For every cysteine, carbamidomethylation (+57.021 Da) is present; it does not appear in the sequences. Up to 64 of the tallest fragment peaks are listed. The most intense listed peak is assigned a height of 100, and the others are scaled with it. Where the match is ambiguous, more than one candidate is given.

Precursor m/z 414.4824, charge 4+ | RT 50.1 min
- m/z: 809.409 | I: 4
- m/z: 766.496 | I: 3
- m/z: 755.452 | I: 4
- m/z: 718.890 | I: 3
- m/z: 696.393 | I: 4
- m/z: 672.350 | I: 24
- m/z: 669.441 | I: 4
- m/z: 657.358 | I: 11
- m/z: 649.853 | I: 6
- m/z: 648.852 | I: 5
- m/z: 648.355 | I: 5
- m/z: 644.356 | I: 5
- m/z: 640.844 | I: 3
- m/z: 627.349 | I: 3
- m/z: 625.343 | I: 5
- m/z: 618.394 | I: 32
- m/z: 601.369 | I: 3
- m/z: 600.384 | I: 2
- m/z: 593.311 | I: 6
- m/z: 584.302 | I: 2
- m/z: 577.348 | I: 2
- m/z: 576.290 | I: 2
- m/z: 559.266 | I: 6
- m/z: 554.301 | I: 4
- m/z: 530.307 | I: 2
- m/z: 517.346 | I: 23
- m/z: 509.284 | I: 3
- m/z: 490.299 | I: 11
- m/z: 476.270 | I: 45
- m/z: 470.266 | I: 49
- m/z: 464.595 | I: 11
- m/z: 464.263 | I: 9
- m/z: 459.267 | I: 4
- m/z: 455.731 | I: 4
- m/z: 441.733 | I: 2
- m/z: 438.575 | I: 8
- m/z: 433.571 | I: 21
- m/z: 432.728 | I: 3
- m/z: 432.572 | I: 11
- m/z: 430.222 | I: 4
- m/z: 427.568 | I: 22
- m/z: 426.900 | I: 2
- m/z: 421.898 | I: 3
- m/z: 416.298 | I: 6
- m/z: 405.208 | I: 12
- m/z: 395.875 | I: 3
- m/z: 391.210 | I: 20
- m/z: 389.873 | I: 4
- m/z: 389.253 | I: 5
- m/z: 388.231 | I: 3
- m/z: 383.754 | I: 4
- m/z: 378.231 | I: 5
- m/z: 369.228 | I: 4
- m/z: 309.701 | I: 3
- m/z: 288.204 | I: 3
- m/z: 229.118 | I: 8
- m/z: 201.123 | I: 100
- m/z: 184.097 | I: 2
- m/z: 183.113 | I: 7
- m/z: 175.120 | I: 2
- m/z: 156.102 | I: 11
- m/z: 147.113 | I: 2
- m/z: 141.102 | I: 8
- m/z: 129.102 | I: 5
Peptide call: DILCRLEHTTLRK
ID confidence: 0.99
Could also be: none
PTMs: only the fixed ones
Formula: C70H123N23O21S
Mass error: +1.2 ppm
Protein: DNA-directed RNA polymerase II subunit RPB1 (POLR2A, P24928)
Species: Homo sapiens
Peak labels: 129.102 y1-H2O+ | 147.113 y1+ | 201.123 a2+ | 229.118 b2+ | 309.701 y5++ | 369.228 y6-H2O++ | 378.231 y6++ | 416.298 y3+ | 430.222 LCR internal | 438.575 y10+++ | 441.733 b7-H2O++ | 476.270 y11+++ | 517.346 y4+ | 559.266 CRLE internal | 577.348 y9++ | 600.384 y5-H2O+ | 601.369 y5-NH3+ | 618.394 y5+ | 648.355 y10-H2O++ | 648.852 y10-NH3++ | 657.358 y10++ | 755.452 y6+

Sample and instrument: Sample: Homo sapiens. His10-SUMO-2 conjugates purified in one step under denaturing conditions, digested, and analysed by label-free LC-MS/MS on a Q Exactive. Enzyme: trypsin. The technique used to fragment the peptides was HCD.